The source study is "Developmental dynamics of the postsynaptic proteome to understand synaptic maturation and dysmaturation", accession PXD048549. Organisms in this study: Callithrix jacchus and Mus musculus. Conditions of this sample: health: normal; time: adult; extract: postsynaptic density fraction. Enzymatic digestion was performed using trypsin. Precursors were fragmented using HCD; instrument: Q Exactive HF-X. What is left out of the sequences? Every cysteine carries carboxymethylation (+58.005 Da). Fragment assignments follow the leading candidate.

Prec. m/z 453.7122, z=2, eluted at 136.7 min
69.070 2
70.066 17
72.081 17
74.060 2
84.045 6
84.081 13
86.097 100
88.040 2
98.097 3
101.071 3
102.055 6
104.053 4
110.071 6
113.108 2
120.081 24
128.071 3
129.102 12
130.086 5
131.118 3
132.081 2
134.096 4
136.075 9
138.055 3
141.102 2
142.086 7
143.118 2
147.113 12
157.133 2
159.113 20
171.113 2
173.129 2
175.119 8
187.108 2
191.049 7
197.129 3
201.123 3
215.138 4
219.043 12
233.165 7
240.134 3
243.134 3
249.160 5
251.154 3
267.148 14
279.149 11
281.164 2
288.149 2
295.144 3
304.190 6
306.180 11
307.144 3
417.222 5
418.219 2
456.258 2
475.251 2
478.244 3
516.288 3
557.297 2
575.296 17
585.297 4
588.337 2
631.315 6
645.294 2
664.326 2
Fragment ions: 175.119: y1, 478.244: y4, 575.296: y5, 288.149: y5 2+, 219.043: b2, 279.149: y5-H2O 2+, 191.049: a2, 70.066: imm P, 74.060: imm T, 86.097: imm L/I, 104.053: imm M
Best match: GCIPTMAR
Confidence: 85%
Mods: only the fixed ones | Molecular formula: C36H63N11O12S2 | Monoisotopic mass: 905.4099 Da | Mass error: -0.1 ppm | Neutral mass: 905.410 Da | Stretches of unproven order: G1-C2, T5-A7
Likely interfering peptide: RVAEELALEQAK (3+, m/z 452.92): 147.113: y1, 456.258: b4, 475.251: y4, 585.297: b5, 588.337: y5